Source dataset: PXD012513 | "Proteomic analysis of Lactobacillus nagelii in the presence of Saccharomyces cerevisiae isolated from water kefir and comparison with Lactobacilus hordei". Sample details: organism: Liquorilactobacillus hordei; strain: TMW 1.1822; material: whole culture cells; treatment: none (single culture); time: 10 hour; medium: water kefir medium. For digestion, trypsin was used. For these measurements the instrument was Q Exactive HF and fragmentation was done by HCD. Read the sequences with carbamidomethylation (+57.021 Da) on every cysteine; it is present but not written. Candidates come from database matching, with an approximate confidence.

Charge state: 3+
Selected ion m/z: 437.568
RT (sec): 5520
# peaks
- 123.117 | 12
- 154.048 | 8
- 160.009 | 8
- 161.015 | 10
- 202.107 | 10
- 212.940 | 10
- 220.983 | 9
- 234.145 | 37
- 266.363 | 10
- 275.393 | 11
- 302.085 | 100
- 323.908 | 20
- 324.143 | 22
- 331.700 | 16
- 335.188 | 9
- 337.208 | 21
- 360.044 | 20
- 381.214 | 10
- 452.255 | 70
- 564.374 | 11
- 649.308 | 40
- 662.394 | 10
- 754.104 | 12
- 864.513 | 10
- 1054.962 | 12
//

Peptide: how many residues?
A total of 11 residues.

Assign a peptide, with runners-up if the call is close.
WHLPDPIAFSK (very high, 99%)

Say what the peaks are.
y2 (234.145), b2 (324.143), y6 2+ (331.700), y3 (381.214), y4 (452.255), b5 (649.308), y6 (662.394)